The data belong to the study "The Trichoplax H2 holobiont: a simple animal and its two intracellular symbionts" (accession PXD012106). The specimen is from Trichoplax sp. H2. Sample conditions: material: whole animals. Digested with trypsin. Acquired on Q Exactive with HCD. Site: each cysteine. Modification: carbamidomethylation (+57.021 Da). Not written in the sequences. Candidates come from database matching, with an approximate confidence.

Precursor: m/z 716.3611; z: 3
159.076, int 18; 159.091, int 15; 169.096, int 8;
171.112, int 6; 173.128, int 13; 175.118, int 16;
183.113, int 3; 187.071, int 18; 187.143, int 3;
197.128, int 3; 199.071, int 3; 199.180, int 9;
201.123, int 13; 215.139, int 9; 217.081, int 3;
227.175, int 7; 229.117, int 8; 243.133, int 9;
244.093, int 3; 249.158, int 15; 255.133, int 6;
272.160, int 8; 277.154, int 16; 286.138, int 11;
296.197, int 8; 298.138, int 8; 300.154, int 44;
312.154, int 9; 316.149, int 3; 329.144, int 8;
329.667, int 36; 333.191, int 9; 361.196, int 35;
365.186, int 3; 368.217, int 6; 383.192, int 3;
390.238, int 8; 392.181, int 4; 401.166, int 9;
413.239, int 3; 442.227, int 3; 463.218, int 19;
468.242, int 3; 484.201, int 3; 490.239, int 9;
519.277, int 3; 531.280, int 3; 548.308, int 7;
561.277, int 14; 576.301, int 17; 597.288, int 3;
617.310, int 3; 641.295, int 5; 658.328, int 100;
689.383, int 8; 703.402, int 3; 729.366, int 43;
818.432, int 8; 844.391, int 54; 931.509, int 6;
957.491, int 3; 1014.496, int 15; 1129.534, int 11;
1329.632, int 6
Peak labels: 175.118 is y1+, 361.196 is y2+, 490.239 is y3+, 561.277 is y4+, 658.328 is y5+, 329.667 is y5++, 729.366 is y6+, 365.186 is y6++, 844.391 is y7+, 1014.496 is y9+, 1329.632 is y12+, 187.071 is b2+, 300.154 is b3+, 463.218 is b4+, 576.301 is b5+, 689.383 is b6+, 818.432 is b7+, 159.076 is a2+, 272.160 is a3+, 548.308 is a5+, 169.096 is int(AP), 171.112 is int(GL), 173.128 is int(SL-CO), 183.113 is int(SL-H2O), 199.071 is int(ES-H2O), 199.180 is int(LL-CO), 201.123 is int(SL), 215.139 is int(LE-CO), 217.081 is int(ES), 227.175 is int(LL), 229.117 is int(LD), 243.133 is int(LE), 249.158 is int(IY-CO), 277.154 is int(IY), 286.138 is int(LDG), 298.138 is int(PAE), 316.149 is int(SLD), 390.238 is int(IYL), 401.166 is int(DGLD), 519.277 is int(YLLE), 159.091 is imm. W
Sequence: DAIYLLESLDGLDAPAEWR, probability 0.99
Mass error: +1.5 ppm; Bonds covered: 14 of 18; Neutral mass: 2146.061 Da